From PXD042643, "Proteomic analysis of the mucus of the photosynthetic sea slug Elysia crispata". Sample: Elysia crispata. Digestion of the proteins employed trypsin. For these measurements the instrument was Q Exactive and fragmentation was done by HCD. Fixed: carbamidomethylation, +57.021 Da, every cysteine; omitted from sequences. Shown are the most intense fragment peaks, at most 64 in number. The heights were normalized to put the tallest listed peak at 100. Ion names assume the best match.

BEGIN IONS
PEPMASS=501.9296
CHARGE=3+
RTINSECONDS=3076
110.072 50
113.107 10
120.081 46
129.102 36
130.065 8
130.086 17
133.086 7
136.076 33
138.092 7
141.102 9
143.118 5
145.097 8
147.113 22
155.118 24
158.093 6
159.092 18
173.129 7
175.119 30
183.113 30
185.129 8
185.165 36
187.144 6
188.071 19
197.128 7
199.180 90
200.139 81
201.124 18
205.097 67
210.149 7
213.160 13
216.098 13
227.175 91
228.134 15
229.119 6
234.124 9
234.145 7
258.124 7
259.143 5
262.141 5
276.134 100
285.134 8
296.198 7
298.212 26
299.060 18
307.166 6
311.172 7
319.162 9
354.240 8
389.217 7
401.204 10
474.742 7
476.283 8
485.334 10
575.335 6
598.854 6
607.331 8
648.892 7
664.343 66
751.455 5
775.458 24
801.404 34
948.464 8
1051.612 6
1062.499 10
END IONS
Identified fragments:
200.139 → a2
664.343 → y6
110.072 → Imm-H
120.081 → Imm-F
801.404 → y7
175.119 → y1
228.134 → b2
401.204 → y7(2+)
1062.499 → y9
948.464 → y8
607.331 → y5
476.283 → y4
474.742 → y8(2+)
158.093 → y1-17
259.143 → y2-17
Likeliest peptide: NLLTNFHGMSLTR, very strong, 99%
Mods: none | Calculated mass: 1502.7664 Da | Error: +0.4 ppm | Intensity explained: 30% | Cleavages seen: 8 of 12 | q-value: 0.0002 | Protein's organism: Elysia crispata | Observed mass: 1502.767 Da | Stretches of unproven order: N1-L2, L3-T4, S10-T12